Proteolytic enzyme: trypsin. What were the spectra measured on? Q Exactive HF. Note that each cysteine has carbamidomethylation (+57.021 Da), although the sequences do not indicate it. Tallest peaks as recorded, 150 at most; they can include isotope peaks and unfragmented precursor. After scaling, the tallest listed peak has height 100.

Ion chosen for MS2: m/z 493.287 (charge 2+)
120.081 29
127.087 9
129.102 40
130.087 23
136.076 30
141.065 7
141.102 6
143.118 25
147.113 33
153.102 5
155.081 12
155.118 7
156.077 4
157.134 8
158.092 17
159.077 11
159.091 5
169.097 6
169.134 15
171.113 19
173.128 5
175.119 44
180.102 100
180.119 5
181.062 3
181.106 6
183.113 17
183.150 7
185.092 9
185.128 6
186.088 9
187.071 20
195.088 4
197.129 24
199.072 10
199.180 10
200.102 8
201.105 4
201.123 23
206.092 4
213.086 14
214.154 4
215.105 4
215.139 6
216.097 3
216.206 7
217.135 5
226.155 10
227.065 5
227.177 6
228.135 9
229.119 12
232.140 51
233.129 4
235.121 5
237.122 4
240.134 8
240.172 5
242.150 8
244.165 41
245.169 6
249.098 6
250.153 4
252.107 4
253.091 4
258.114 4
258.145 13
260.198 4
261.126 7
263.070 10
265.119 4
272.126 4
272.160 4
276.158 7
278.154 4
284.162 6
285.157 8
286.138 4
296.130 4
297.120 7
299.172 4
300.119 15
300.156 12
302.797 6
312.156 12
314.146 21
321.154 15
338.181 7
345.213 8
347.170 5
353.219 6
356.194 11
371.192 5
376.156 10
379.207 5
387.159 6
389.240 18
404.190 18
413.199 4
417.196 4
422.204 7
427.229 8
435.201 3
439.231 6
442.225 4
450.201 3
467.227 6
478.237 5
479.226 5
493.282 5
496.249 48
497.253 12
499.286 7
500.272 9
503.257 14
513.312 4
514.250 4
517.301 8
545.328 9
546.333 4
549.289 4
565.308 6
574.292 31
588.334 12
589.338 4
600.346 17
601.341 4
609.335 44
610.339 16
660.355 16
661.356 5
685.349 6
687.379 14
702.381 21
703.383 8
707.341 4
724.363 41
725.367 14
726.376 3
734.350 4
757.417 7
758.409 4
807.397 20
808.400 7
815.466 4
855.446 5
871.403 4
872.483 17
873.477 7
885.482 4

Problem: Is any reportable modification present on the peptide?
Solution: No reportable modification.

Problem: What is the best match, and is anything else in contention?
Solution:
* LGLNAQLEK | 0.99

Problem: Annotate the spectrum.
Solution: {"129.102": "y1-H2O", "147.113": "y1", "143.118": "a2", "130.087": "y1-NH3", "702.381": "y6", "171.113": "b2", "389.240": "y3", "872.483": "y8", "258.145": "y2-H2O", "588.334": "y5", "500.272": "y4-NH3", "703.383": "y6 isotope", "517.301": "y4", "499.286": "y4-H2O", "276.158": "y2", "685.349": "y6-NH3", "153.102": "b2-H2O", "855.446": "y8-NH3", "815.466": "y7", "589.338": "y5 isotope"}

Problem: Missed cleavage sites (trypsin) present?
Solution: Missed cleavages: none.

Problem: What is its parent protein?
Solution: Nitrite reductase [NAD(P)H] large subunit (nirB, B4EXR2, Proteus mirabilis), residues 772 to 780.

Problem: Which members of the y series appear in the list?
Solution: y1, y2, y3, y4, y5, y6, y7 and y8.